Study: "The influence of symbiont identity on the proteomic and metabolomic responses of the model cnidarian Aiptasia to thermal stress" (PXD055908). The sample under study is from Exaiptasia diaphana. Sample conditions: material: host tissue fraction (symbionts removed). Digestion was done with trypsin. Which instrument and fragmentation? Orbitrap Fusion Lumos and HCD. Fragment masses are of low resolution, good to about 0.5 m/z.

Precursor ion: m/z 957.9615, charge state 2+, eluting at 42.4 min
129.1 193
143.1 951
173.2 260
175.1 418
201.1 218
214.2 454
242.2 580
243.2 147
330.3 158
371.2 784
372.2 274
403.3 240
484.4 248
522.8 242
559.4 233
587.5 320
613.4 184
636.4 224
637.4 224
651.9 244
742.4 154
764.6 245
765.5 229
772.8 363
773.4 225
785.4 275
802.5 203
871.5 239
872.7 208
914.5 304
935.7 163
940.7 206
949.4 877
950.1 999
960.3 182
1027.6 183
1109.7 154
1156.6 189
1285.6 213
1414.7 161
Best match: [+57.0215]-IAELEEELENERNNR
Conf.: fairly high
Not ruled out: n/a
PTMs: carbamidomethylation on the N-terminus | Chemical formula: C77H127N25O32 | Monoisotopic mass: 1913.9079 Da | Error: +0.3 ppm | Matched intensity: 67% | Cleavages seen: 10 of 14 | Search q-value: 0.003 | Order taken from the database: I1-A2, L8-E9, N10-E11
Ions assigned: a1 = 143.1, y1 = 175.1, a2 = 214.2, b2 = 242.2, b3 = 371.2, b3 13C = 372.2, y3 = 403.3, b4 = 484.4, y8^2 = 522.8, y4 = 559.4, y9^2 = 587.5, b5 = 613.4, y10^2 = 651.9, b6 = 742.4, y12^2 = 772.8, y6-NH3 = 785.4, y6 = 802.5, b7 = 871.5, y7-NH3 = 914.5, p-H2O^2 = 949.4, y8-NH3 = 1027.6, y9-NH3 = 1156.6, y10-NH3 = 1285.6, y11-NH3 = 1414.7